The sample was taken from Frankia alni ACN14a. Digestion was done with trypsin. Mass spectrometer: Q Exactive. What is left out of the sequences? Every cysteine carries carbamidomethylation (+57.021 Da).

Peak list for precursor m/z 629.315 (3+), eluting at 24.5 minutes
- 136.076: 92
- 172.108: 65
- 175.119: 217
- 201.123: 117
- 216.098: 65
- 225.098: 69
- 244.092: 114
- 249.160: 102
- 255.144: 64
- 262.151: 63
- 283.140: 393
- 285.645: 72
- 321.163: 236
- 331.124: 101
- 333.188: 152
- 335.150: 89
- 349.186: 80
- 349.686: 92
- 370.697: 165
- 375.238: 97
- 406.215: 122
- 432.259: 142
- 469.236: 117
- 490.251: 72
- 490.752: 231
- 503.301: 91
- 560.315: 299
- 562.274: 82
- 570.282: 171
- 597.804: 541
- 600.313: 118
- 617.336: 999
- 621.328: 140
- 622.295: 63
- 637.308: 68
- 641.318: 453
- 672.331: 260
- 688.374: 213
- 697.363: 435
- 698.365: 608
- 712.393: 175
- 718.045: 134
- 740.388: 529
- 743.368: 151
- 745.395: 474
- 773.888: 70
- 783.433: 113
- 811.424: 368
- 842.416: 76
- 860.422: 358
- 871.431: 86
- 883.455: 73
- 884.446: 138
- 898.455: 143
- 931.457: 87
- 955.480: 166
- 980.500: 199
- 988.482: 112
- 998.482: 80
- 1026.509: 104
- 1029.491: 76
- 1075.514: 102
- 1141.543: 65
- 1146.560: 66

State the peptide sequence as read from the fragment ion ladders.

Precursor neutral mass is 1884.923 Da (m/z 629.315, charge state 3+).

For the y series, read from the C-terminus and start from water plus a proton (19.018):
y1 175.119: +156.101 = R
y2 262.151: +87.032 = S
y3 333.188: +71.037 = A
y4 432.259: +99.071 = V
y 560.315: +128.056 = a gap consistent with Q, or A + G
y 617.336: +57.021 = G
y 688.374: +71.038 = A
y 745.395: +57.021 = G
y 860.422: +115.027 = D
y 931.457: +71.035 = A
y 988.482: +57.025 = G
y 1075.514: +87.032 = S
y 1146.560: +71.046 = A
Last y ion to MH+: 739.37 = a gap that this step does not resolve

The b ladder begins at 1.007 (a proton) and is read from the N-terminus:
b 570.282: +569.275 = a gap that this step does not resolve
b 641.318: +71.036 = A
b 740.388: +99.070 = V
b 811.424: +71.036 = A
b 898.455: +87.031 = S
b 955.480: +57.025 = G
b 1026.509: +71.029 = A
b 1141.543: +115.034 = D

Together the steps give [gap 569.275]AVASGADGAG[gap 128.056]VASR, with each open stretch written as its mass.

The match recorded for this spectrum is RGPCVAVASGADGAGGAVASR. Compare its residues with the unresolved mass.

569.275 Da is RGPC(cam)V, whose residues add up to 569.274.
128.056 Da is GA, whose residues add up to 128.059.
Calculated mass 1884.922 Da; observed 1884.923 Da.

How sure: 99%
Assigned peaks:
175.119 → y1
216.098 → int. ASG
244.092 → int. GAD
262.151 → y2
285.645 → b5^2+
321.163 → b6^2+
331.124 → int. SGAD
333.188 → y3
370.697 → b7^2+
406.215 → b8^2+
432.259 → y4
469.236 → b10-18^2+
560.315 → y6
562.274 → b12-18^2+
570.282 → b5
600.313 → y7-17
617.336 → y7
641.318 → b6
688.374 → y8
712.393 → a7
740.388 → b7
745.395 → y9
783.433 → a8
811.424 → b8
842.416 → y10-18
860.422 → y10
898.455 → b9
931.457 → y11
955.480 → b10
988.482 → y12
1026.509 → b11
1075.514 → y13
1141.543 → b12
1146.560 → y14